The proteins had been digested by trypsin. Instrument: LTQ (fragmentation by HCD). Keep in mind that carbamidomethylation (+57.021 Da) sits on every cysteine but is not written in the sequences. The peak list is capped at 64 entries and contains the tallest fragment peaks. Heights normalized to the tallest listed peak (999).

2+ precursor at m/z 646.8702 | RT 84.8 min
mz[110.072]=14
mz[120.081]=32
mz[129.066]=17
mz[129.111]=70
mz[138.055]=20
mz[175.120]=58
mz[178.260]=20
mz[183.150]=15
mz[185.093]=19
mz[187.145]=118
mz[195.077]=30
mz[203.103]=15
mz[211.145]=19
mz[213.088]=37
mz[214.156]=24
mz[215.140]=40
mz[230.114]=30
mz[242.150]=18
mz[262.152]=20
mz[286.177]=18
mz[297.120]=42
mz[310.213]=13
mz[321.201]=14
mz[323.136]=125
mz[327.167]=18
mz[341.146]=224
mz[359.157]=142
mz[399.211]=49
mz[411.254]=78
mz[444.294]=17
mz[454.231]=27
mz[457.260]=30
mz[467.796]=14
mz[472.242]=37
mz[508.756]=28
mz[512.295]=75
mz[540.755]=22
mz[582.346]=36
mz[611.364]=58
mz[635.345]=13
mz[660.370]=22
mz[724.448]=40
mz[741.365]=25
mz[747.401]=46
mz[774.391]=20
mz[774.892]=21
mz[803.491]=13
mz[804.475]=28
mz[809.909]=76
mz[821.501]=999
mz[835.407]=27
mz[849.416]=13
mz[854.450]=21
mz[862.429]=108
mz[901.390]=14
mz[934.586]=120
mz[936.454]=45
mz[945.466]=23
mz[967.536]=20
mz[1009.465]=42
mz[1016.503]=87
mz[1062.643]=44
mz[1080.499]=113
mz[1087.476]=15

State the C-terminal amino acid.
It is arginine (R).

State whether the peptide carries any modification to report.
No, none.

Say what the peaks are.
110.072 → H immonium
175.120 → y1
183.150 → int. LP-CO
203.103 → a2
211.145 → int. LP
213.088 → b2-H2O
214.156 → int. QL-CO
230.114 → int. TQ
242.150 → int. QL
262.152 → y2
310.213 → int. PLV
341.146 → b3-H2O
359.157 → b3
399.211 → y3
411.254 → y7(2+)
454.231 → b4-H2O
467.796 → y8(2+)
472.242 → b4
512.295 → y4
582.346 → y10(2+)
611.364 → y5
724.448 → y6
803.491 → y7-H2O
804.475 → y7-NH3
821.501 → y7
934.586 → y8
1062.643 → y9

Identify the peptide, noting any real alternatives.
ETQLPLVIHSR - almost certain
Likely co-fragmented peptide: TIAM[Oxidation]DSSEGLVR [z=2] - b2 215.140, b3 286.177, y4 444.294, y6 660.370, y7 747.401, y8 862.429, y9 1009.465, y10 1080.499